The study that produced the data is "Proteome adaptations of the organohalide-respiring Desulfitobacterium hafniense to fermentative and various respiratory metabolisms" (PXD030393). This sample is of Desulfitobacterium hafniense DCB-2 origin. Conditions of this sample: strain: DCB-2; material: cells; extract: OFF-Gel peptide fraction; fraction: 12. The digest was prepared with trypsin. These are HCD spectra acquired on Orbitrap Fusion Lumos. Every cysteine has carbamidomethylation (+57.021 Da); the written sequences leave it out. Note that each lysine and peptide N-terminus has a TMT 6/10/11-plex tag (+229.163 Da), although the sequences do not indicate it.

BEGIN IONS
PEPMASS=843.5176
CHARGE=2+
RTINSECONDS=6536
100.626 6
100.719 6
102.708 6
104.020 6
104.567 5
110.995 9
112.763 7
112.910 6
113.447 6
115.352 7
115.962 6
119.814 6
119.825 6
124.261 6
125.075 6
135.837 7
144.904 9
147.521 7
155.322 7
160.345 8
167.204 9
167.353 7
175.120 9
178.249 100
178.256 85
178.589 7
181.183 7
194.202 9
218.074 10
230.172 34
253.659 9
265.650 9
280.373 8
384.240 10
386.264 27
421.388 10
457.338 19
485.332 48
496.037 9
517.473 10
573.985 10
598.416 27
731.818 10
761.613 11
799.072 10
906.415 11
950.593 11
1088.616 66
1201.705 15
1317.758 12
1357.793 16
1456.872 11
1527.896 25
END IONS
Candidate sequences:
- VGVLPTPGIAYLTR [0.90]
Error: +7.6 ppm; Intensity explained: 34%; Cleavages seen: 6 of 13; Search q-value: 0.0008; Protein: Phosphoglucosamine mutase (glmM, Q24NW7); Protein positions: 74-87; Taxon: Desulfitobacterium hafniense; Neutral mass: 1685.021 Da
Peak assignments: 175.120 [y(1)+ +R], 1088.616 [y(10)+], 1201.705 [y(11)+ +L], 1357.793 [y(13)+ +GV], 386.264 [b(2)+ +VG], 485.332 [b(3)+ +V], 598.416 [b(4)+ +L], 950.593 [b(8)+], 457.338 [a(3)+], 230.172 [whole tag]